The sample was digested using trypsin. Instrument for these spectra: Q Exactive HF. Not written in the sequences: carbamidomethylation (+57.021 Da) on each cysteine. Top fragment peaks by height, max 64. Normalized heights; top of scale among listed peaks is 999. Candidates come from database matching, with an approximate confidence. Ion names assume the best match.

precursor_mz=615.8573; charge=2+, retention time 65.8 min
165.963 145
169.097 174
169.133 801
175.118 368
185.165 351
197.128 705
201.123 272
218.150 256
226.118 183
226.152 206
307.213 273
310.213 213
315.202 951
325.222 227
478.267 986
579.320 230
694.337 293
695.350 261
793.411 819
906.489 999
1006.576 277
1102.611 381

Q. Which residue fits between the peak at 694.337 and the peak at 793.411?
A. The match is valine (V): gap 99.074, residue mass 99.068.

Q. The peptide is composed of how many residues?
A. Residue count: 11.

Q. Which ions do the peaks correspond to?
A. 218.150 [y2+], 315.202 [y3+], 478.267 [y4+], 694.337 [y6+], 793.411 [y7+], 906.489 [y8+], 1102.611 [y10+], 226.152 [b2+], 325.222 [b3+], 201.123 [y2-NH3+], 307.213 [b3-H2O+], 169.097 [int PA], 169.133 [int PV-CO], 197.128 [int PV], 310.213 [int PVI]

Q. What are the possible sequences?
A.
- KPVIVTDYPAK (prob. 0.99)

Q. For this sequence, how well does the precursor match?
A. The theoretical value, m/z 615.8583, yields a relative error of -1.6 ppm.

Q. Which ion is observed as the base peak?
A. The peak at m/z 906.489 is y8+: the last 8 residues (IVTDYPAK), charge 1+.

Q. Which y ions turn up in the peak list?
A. y2, y3, y4, y6, y7, y8 and y10.